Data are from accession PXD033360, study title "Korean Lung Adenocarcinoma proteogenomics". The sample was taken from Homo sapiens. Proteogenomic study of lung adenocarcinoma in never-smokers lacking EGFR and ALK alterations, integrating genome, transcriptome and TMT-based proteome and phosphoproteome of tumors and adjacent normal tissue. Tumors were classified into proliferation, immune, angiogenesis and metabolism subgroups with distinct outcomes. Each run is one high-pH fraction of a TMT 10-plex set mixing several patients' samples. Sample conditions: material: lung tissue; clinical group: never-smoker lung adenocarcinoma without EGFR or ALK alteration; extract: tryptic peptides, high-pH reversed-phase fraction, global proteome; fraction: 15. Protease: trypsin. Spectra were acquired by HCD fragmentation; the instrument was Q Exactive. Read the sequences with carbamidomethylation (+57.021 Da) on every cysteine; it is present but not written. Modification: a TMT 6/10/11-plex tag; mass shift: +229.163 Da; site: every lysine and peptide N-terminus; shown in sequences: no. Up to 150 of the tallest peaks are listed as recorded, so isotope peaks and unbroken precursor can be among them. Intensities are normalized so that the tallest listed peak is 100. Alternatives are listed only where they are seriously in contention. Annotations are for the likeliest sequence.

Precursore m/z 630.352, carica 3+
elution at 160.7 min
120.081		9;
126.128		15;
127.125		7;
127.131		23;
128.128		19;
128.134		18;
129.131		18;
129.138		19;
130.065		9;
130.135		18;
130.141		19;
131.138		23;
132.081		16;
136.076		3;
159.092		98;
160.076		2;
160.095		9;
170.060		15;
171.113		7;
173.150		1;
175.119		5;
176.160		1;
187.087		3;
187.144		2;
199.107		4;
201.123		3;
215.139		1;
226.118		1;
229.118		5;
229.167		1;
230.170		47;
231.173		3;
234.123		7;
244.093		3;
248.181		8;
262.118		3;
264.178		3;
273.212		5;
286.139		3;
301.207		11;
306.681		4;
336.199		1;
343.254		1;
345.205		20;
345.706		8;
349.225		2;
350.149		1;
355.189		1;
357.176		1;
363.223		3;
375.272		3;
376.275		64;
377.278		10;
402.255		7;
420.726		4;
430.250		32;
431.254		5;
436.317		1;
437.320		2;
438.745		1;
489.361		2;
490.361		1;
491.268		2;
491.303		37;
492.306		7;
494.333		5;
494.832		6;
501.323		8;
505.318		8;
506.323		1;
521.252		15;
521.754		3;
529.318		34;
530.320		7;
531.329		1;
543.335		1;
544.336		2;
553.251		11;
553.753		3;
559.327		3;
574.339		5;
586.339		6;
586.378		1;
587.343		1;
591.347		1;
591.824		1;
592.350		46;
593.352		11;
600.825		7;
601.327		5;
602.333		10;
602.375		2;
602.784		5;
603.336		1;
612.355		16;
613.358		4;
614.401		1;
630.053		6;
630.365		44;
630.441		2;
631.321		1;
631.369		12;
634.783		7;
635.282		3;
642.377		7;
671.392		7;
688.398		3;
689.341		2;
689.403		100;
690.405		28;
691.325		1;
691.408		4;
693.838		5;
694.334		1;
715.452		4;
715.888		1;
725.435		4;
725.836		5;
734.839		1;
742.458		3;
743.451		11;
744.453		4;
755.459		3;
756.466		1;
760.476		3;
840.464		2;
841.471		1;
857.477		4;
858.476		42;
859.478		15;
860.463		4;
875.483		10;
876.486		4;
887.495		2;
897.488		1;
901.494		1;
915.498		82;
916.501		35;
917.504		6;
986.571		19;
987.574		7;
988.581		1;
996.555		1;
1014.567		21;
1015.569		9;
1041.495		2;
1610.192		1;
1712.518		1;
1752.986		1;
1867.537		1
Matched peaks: 689.403 -> y4, 159.092 -> W immonium, 915.498 -> b7, 376.275 -> y1, 230.170 -> tag ion, 592.350 -> y3, 858.476 -> b6, 491.303 -> y2, 916.501 -> b7+i, 529.318 -> b3, 430.250 -> b2, 690.405 -> y4+i, 127.131 -> reporter ion, 131.138 -> reporter ion, 1014.567 -> b8, 345.205 -> y4^2, 128.128 -> reporter ion, 130.141 -> reporter ion, 986.571 -> a8, 129.138 -> reporter ion, 129.131 -> reporter ion, 128.134 -> reporter ion, 130.135 -> reporter ion, 612.355 -> b4-H2O, 126.128 -> reporter ion, 859.478 -> b6+i, 743.451 -> b5, 301.207 -> b1, 593.352 -> y3+i, 377.278 -> y1+i, 875.483 -> y5, 160.095 -> W immonium+i, 1015.569 -> b8+i, 501.323 -> a3, 345.706 -> y4^2+i, 171.113 -> internal-PT-CO, 127.125 -> reporter ion, 671.392 -> y4-H2O, 530.320 -> b3+i, 402.255 -> a2, 987.574 -> a8+i, 492.306 -> y2+i, 917.504 -> b7+2i, 574.339 -> y3-H2O, 229.118 -> internal-EV, 431.254 -> b2+i, 273.212 -> a1, 744.453 -> b5+i, 715.452 -> a5, 613.358 -> b4-H2O+i, 691.408 -> y4+2i, 199.107 -> internal-PT, 876.486 -> y5+i, 725.435 -> b5-H2O, 857.477 -> y5-H2O, 231.173 -> tag ion+i, 286.139 -> internal-LDG, 201.123 -> internal-VT, 840.464 -> b6-H2O, 187.144 -> internal-TL-CO, 336.199 -> y4-H2O^2, 996.555 -> b8-H2O, 841.471 -> b6-H2O+i, 215.139 -> internal-TL, 897.488 -> b7-H2O, 988.581 -> a8+2i
Interpretation: AEVTLDGVWPTDK
Reliability: 0.99
Not ruled out: none in contention
Mods: only the fixed ones; Chemical formula: C80[13C]8H139N17[15N]2O26; Theoretical neutral mass: 1888.0348 Da; Share of listed intensity explained: 76%; Bond coverage: 11 of 12; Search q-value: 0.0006; Source protein: Nuclear pore complex protein Nup98-Nup96 (NUP98, P52948); Protein positions: 819-831; Observed mass: 1888.034 Da; Order not fixed by the main ion series: T4-L5